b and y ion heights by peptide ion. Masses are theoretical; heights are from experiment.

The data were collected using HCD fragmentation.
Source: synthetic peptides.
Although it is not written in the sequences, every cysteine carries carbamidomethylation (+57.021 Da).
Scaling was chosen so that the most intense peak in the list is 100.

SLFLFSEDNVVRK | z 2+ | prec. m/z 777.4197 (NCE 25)
147.113 ; intensité 5.0 y1+
201.123 ; intensité 30.0 b2+
303.214 ; intensité 14.0 y2+
348.192 ; intensité 100.0 b3+
402.282 ; intensité 10.0 y3+
461.276 ; intensité 34.0 b4+
473.751 ; intensité 2.0 y8++
501.351 ; intensité 4.0 y4+
547.285 ; intensité 20.0 y9++
603.828 ; intensité 37.0 y10++
608.344 ; intensité 13.0 b5+
615.394 ; intensité 36.0 y5+
677.362 ; intensité 96.0 y11++
695.376 ; intensité 4.0 b6+
704.367 ; intensité 4.0 b12++
730.421 ; intensité 19.0 y6+
733.904 ; intensité 5.0 y12++
824.419 ; intensité 3.0 b7+
859.463 ; intensité 21.0 y7+
939.446 ; intensité 8.0 b8+
946.495 ; intensité 86.0 y8+
1093.564 ; intensité 96.0 y9+
1152.557 ; intensité 7.0 b10+
1206.648 ; intensité 32.0 y10+
1251.626 ; intensité 2.0 b11+
1353.716 ; intensité 17.0 y11+
1407.727 ; intensité 4.0 b12+

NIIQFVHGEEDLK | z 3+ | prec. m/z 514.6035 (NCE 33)
147.113 ; intensité 40.0 y1+
228.134 ; intensité 43.0 b2+
260.197 ; intensité 100.0 y2+
341.218 ; intensité 5.0 b3+
414.198 ; intensité 22.0 y7++
463.733 ; intensité 9.0 y8++
504.266 ; intensité 16.0 y4+
537.267 ; intensité 19.0 y9++
601.296 ; intensité 21.0 y10++
633.309 ; intensité 4.0 y5+
657.838 ; intensité 52.0 y11++
690.330 ; intensité 36.0 y6+
714.380 ; intensité 3.0 y12++
827.389 ; intensité 41.0 y7+
926.458 ; intensité 16.0 y8+
1073.526 ; intensité 28.0 y9+
1201.585 ; intensité 1.0 y10+

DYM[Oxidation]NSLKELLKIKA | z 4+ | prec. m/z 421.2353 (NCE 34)
218.150 ; intensité 100.0 y2+
230.168 ; intensité 9.4 y4++
279.098 ; intensité 18.8 b2+
286.710 ; intensité 18.8 y5++
331.234 ; intensité 50.0 y3+
343.252 ; intensité 31.2 y6++
381.588 ; intensité 21.9 y10+++
407.773 ; intensité 18.8 y7++
419.603 ; intensité 25.0 y11+++
459.329 ; intensité 75.0 y4+
468.615 ; intensité 81.2 y12+++
471.821 ; intensité 46.9 y8++
522.969 ; intensité 12.5 y13+++
528.363 ; intensité 21.9 y9++
571.879 ; intensité 43.8 y10++
572.413 ; intensité 53.1 y5+
628.900 ; intensité 46.9 y11++
685.497 ; intensité 15.6 y6+
702.418 ; intensité 9.4 y12++
814.540 ; intensité 25.0 y7+
942.635 ; intensité 9.4 y8+